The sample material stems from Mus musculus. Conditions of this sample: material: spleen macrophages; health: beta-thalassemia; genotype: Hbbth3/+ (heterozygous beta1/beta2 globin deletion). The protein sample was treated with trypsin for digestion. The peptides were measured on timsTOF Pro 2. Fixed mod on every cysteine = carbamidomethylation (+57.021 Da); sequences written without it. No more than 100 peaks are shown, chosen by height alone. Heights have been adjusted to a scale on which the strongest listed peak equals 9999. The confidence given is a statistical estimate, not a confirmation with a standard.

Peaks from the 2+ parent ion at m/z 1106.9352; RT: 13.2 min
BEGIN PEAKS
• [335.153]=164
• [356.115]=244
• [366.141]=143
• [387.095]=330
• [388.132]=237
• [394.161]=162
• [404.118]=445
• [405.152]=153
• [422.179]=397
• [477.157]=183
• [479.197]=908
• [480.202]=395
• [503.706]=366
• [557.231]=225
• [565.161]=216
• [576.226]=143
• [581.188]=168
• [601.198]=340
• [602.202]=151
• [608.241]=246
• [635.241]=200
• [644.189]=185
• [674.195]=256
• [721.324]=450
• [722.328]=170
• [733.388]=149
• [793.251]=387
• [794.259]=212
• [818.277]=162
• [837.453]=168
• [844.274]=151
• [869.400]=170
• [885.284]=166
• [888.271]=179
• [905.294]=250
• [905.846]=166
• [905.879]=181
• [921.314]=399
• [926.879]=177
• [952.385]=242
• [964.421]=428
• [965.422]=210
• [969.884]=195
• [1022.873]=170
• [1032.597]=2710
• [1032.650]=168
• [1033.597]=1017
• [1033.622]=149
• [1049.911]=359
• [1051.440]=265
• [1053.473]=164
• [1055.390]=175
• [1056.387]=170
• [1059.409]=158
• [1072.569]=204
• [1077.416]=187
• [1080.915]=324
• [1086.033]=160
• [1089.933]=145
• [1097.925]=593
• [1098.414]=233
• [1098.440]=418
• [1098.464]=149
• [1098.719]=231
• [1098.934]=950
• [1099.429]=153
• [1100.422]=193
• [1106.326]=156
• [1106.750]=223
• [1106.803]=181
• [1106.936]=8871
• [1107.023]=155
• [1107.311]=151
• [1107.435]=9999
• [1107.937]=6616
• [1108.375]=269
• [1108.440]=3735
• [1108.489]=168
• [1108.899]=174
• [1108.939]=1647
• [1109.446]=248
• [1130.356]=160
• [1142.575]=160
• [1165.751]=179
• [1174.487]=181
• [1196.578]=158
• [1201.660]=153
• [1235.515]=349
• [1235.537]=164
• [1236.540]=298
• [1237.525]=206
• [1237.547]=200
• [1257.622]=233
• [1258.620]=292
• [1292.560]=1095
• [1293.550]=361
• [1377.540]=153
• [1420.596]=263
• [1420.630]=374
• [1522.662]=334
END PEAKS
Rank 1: NCECQTQGPSSQDLEGSCR [confident, 99%]
Modified residues: only the fixed ones
Cleavages seen: 14 of 18
Taxon: Mus musculus
Order taken from the database: C4-T6, P9-S10, C18-R19
Matched peaks:
1107.44  prec²⁺ isotope
1106.94  prec²⁺
1107.94  prec²⁺ 2nd isotope
1108.44  prec²⁺ 3rd isotope
1292.56  y12
1098.93  prec-NH3²⁺ isotope
479.20  y4
1097.93  prec-H2O²⁺
721.32  y6
404.12  b3
964.42  y8
1098.44  prec-NH3²⁺
921.31  b7
422.18  y3
480.20  y4 isotope
793.25  b6
1049.91  y18²⁺
387.10  b3-NH3
1051.44  y9
1420.60  y13
674.20  b5-H2O
608.24  y5
794.26  b6 isotope
965.42  y8 isotope
969.88  y17²⁺
722.33  y6 isotope
335.15  y2
1235.54  y11
405.15  y3-NH3
1099.43  prec-NH3²⁺ 2nd isotope
1377.54  b12